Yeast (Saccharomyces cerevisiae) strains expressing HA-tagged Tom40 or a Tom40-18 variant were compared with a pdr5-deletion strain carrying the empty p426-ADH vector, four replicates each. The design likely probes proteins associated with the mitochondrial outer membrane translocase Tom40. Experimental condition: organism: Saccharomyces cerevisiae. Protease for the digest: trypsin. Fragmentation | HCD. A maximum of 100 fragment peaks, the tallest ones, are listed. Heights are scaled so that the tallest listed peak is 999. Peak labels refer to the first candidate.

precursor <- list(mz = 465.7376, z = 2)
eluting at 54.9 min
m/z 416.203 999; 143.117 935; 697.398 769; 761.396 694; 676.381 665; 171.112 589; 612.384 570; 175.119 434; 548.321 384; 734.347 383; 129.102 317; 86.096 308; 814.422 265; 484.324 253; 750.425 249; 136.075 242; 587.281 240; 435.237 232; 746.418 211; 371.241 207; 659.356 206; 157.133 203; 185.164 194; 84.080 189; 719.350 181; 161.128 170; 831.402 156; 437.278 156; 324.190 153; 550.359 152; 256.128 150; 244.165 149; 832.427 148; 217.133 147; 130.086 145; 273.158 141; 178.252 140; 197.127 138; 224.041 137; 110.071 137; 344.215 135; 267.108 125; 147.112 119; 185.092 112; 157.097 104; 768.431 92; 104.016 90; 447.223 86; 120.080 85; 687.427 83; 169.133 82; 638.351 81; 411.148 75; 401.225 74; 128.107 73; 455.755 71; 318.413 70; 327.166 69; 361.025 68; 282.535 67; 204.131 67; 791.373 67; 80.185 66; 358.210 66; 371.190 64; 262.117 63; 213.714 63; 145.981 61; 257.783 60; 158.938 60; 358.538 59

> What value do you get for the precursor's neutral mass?
Result 929.461 Da; calc: (m/z − 1.00728) × 2.

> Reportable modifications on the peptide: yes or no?
No, nothing to report.

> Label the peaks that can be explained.
416.203 y7^2+; 734.347 y6; 129.102 y1-18; 587.281 y5; 84.080 imm(K-17); 831.402 y7; 244.165 y2; 130.086 y1-17; 197.127 b2; 147.112 y1; 120.080 imm(F); 169.133 a2; 358.210 y3

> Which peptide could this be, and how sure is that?
VPFNDNPK
Conf.: very strong

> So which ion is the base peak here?
m/z 416.203 is labelled y7^2+, which refers to the last 7 residues (PFNDNPK), charge 2+.

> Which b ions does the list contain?
b2.

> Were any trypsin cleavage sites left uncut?
No missed cleavages.

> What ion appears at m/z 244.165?
m/z 244.165 is labelled y2, which refers to the last 2 residues (PK), charge 1+.